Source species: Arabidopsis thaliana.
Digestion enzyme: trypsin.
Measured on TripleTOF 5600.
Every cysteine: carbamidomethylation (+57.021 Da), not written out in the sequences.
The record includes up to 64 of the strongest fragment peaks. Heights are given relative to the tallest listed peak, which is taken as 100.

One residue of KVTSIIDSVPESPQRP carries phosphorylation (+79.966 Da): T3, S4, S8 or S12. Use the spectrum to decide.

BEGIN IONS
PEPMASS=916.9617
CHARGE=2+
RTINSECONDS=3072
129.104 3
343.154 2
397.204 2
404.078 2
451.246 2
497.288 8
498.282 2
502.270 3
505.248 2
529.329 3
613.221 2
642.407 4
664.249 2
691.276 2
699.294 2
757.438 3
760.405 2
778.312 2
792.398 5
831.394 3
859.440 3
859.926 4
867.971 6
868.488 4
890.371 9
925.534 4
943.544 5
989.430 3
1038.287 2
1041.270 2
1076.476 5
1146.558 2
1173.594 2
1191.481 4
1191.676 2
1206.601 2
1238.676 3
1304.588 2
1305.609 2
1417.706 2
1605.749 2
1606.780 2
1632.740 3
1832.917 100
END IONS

The site is S12, and the peptide is written KVTSIIDSVPES(ph)PQRP. Fits S12, not S8: y7+ at 890.371, b9+ at 943.544 and y8+ at 989.430. y7+ at 890.371, b9+ at 943.544 and y9+ at 1076.476: consistent with S12, not with S4. Judged by y7+ at 890.371, b9+ at 943.544 and y9+ at 1076.476, the fit is to S12 and not to T3.

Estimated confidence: 99%
Peak annotations:
1832.92: prec+
890.37: y7+
497.29: y4+
867.97: prec-H3PO4++
792.40: y7-H3PO4+
1076.48: y9+
943.54: b9+
925.53: b9-H2O+
642.41: b6+
1191.48: y10+
529.33: b5+
757.44: b7+
859.44: b15++
989.43: y8+
1238.68: b12-H3PO4+
1206.60: y11-H3PO4+
1304.59: y11+
1605.75: y14+